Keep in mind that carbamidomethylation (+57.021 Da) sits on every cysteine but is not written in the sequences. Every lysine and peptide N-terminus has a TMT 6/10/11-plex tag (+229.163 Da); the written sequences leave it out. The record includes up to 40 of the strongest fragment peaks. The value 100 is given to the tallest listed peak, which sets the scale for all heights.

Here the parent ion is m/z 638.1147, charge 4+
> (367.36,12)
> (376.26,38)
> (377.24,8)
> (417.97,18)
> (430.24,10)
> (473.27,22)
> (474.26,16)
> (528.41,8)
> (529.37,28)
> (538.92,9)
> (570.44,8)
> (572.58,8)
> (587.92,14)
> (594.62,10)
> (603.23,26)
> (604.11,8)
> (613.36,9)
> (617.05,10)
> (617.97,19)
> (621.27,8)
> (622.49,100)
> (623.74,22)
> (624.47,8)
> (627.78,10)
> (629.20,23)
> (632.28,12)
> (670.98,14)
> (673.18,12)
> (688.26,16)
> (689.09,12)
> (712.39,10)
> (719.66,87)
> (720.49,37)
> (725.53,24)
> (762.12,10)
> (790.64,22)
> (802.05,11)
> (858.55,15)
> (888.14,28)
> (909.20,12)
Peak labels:
mz,ion
367.36,y(2)^2+
376.26,y(1)
377.24,y(1) iso1
417.97,y(3)^2+
528.41,b(4)
538.92,y(5)^2+
570.44,y(11)^3+
587.92,b(10)^2+
624.47,b(5)-NH3
673.18,b(12)^2+
712.39,b(6)
762.12,y(9)^2+
790.64,y(10)^2+
802.05,b(14)^2+
858.55,b(15)^2+
909.20,b(16)^2+
Interpretation: VAGALAEEGM[Oxidation]GLEEITKK - 0.99
Modified residues: oxidation on M10
Elemental formula: C103[13C]12H196N23[15N]3O35S
Precursor error: -3.7 ppm
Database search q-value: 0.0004

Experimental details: The sample was obtained from Rattus norvegicus. Experimental condition: strain: Han Wistar (RjHan:WI); time: 12 weeks on diet; diet: CDAA and CSAA animals mixed in one TMT plex. Proteolysis was carried out with trypsin. MS instrument: Orbitrap Fusion Lumos | fragmentation: CID. Fragments were measured at unit resolution, so match them within 0.5 m/z.